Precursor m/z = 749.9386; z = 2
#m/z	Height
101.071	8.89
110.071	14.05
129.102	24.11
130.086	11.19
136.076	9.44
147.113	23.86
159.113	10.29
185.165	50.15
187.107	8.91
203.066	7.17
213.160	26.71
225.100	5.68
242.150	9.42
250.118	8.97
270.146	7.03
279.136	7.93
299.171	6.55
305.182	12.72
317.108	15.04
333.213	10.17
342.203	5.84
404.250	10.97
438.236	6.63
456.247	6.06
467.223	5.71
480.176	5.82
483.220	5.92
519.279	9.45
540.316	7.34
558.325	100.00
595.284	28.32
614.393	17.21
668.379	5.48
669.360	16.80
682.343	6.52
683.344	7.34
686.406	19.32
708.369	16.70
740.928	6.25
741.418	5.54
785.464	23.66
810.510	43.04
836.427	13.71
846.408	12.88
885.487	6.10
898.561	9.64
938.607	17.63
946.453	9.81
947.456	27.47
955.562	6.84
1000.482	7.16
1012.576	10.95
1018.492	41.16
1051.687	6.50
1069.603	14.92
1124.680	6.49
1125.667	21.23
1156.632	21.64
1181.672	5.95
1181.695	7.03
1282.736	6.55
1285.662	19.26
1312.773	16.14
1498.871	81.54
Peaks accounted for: 147.113 [y1], 305.182 [y3], 404.250 [y4], 614.393 [y6], 810.510 [y8], 938.607 [y9], 1051.687 [y10], 1312.773 [y12], 187.107 [b2], 885.487 [b8], 129.102 [y1-H2O], 130.086 [y1-NH3], 159.113 [a2], 740.928 [parent-H2O++], 741.418 [parent-NH3++], 1498.871 [parent]
Peptide matches:
  SVSC[Propionamide]LKPVPIVGTK (0.75)
Precursor neutral mass: 1497.863 Da

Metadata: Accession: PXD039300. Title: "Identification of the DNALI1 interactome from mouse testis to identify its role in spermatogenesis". Source species: Mus musculus. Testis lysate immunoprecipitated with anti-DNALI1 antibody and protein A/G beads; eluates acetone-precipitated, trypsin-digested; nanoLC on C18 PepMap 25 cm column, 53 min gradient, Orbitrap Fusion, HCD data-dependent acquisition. Sample details: material: testis; genotype: Dnali1 knockout; treatment: anti-DNALI1 immunoprecipitation; extract: anti-DNALI1 immunoprecipitate; method: Orbitrap Fusion HCD DDA. The sample was digested using trypsin. Where isotope peaks gave a fragment's charge, it was converted to its singly charged m/z.